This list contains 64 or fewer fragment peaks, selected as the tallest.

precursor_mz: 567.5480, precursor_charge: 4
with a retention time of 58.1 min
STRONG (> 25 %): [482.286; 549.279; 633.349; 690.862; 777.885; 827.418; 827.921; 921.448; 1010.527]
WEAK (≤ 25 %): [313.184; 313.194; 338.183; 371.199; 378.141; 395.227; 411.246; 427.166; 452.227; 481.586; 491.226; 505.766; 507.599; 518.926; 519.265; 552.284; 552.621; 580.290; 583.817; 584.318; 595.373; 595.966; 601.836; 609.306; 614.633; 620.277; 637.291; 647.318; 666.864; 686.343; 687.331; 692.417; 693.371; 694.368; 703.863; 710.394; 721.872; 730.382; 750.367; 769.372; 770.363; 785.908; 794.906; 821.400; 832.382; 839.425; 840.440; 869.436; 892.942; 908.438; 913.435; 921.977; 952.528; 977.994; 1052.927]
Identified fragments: b3 (313.184); y2 (338.183); y3 (452.227); y8^2 (505.766); y12^3 (518.926); y12^3 isotope (519.265); y4 (549.279); y9^2 (583.817); y9^2 isotope (584.318); y15^3 (614.633); y10^2 (633.349); y5 (686.343); y11^2 (690.862); y12-NH3^2 (769.372); y12^2 (777.885); y13^2 (827.418); y13^2 isotope (827.921); b8-H2O (869.436); y14^2 (892.942); y15^2 (921.448); y16^2 (977.994); y8 (1010.527)
Putative peptide: AQLLGMVC(pam)DVRPQVHPNYR
ID confidence: 0.99
Close rivals: none found
Mods: propionamide on C8 | Elemental formula: C98H159N31O27S2 | Mass error: +7.3 ppm | Matched intensity: 63% | Bonds covered: 13 of 18 | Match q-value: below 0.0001 | Species: Homo sapiens | Precursor neutral mass: 2266.163 Da | Cleavage: one end was not made by the enzyme | Stretches of unproven order: A1-L3, P12-V14, Y18-R19

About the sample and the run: Sample species: Homo sapiens. Sample details: material: cerebral cortex; clinical group: chronic traumatic encephalopathy; extract: sarkosyl-insoluble fraction. Protein cleavage by trypsin. Analysis was carried out on timsTOF Pro.